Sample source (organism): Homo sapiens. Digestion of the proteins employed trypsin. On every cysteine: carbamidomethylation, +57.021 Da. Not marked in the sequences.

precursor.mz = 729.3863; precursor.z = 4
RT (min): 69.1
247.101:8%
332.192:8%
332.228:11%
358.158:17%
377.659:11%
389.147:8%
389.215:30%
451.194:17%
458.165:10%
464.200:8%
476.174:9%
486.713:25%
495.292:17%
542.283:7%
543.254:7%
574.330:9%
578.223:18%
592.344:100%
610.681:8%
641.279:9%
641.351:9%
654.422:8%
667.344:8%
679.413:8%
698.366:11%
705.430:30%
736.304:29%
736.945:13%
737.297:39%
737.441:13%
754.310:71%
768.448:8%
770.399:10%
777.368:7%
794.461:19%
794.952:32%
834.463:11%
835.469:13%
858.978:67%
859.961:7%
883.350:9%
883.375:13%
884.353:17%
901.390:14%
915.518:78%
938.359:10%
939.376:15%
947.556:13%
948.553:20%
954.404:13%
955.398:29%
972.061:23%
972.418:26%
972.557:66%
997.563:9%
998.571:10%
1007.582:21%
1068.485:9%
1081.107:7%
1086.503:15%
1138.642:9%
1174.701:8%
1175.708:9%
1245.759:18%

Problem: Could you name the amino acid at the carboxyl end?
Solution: The residue is lysine (K).

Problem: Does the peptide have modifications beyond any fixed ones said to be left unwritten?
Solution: No, there is none to report.

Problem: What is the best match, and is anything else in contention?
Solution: QYNSFNFALLEDVQAKVLEIPYKGK
Estimated confidence: confident, 99%
Other possibilities: -

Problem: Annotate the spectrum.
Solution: y3 = 332.23, int LED = 358.16, b3-NH3 = 389.15, int PYK = 389.22, b4-NH3 = 476.17, y4 = 495.29, y5 = 592.34, y16(3+) = 610.68, y6 = 705.43, b6-H2O = 736.30, y13(2+) = 736.95, b6-NH3 = 737.30, y13(2+) isotope = 737.44, b6 = 754.31, y14(2+) = 794.46, y7 = 834.46, y15(2+) = 858.98, b7-H2O = 883.38, b7-NH3 = 884.35, b7 = 901.39, y16(2+) = 915.52, y8 = 947.56, b8-H2O = 954.40, b8-NH3 = 955.40, y17(2+) = 972.06, b8 = 972.42, y18-H2O(2+) = 998.57, y18(2+) = 1007.58, b9-NH3 = 1068.49, y19(2+) = 1081.11, y10 = 1174.70, y10 isotope = 1175.71, y11 = 1245.76

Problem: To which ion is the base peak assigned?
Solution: That's y5 at m/z 592.344, in other words the last 5 residues (PYKGK), charge 1+.

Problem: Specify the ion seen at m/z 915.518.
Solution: The peak at m/z 915.518 is the ion y16(2+), which here means the last 16 residues (LEDVQAKVLEIPYKGK), charge 2+.